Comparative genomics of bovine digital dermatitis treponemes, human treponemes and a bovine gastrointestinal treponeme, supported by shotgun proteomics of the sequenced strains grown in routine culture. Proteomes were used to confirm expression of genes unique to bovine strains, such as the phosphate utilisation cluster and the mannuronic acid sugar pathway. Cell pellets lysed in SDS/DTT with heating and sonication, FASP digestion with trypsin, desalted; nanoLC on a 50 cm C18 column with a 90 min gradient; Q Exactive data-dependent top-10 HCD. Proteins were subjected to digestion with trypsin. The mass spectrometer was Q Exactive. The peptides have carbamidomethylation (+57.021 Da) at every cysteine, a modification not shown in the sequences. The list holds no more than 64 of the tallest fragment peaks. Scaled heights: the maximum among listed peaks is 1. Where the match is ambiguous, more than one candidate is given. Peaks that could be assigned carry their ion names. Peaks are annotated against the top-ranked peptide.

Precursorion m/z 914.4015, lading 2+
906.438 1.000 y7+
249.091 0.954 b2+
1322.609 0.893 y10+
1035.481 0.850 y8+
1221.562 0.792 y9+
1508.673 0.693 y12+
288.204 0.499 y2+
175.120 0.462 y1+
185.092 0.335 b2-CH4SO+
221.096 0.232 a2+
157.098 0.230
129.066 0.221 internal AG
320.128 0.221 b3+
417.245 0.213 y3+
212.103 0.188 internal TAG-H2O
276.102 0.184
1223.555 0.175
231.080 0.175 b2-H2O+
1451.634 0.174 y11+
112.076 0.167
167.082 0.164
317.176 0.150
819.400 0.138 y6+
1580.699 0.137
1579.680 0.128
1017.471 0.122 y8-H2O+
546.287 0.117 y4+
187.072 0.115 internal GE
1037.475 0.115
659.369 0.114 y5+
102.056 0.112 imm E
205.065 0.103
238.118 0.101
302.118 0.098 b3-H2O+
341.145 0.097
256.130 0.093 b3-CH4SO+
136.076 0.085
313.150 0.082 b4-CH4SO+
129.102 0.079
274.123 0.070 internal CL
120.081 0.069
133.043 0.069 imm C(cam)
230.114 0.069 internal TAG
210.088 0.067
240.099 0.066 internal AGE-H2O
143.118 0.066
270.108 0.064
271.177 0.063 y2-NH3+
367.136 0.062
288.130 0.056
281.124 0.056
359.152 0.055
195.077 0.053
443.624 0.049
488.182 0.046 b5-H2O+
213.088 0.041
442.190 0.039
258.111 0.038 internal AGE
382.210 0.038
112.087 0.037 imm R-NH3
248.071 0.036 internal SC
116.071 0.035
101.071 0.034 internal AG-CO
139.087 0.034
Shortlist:
1) M(ox)TAGETWESCLEEIR (0.99)
Chemical formula: C75H118N20O29S2 | Precursor mass error: +3.8 ppm | Share of listed intensity explained: 78% | Bond coverage: 13 of 14 | Protein match: Peptidase M20 dimerisation domain-containing protein (HMPREF9195_00458, A0AA87TFN8) | Position in protein: 295-309 | Neutral mass: 1826.788 Da